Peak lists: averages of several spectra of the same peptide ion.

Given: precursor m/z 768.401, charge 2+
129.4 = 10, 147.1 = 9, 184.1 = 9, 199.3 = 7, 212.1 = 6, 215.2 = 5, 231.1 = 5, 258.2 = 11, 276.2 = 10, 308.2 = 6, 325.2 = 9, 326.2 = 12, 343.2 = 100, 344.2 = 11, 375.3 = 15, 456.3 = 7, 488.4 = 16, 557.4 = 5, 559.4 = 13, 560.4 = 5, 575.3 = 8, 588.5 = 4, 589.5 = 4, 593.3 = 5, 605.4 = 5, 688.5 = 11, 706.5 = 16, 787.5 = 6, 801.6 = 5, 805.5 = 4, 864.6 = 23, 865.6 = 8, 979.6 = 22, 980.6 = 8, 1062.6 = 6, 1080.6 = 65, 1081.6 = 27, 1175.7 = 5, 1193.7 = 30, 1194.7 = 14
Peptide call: NDLLTDGTFALVEK - 99%
Formula: C68H110N16O24 | Monoisotopic mass: 1534.7879 Da | Explained intensity: 83% | Stretches of unproven order: N1-L3, G7-T8
Matched peaks:
mz,ion
147.1,y1
212.1,b2-18
258.2,y2-18
276.2,y2
325.2,b3-18
326.2,b3-17
343.2,b3
375.3,y3
456.3,b4
488.4,y4
557.4,b5
559.4,y5
560.4,y5 isotope
588.5,y11-18^2+
688.5,y6-18
706.5,y6
864.6,y8
865.6,y8 isotope
979.6,y9
980.6,y9 isotope
1062.6,y10-18
1080.6,y10
1081.6,y10 isotope
1175.7,y11-18
1193.7,y11
1194.7,y11 isotope

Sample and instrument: This one is from Zea mays. Spectra were acquired by HCD fragmentation. The fragment scans are low resolution (about ±0.5 m/z).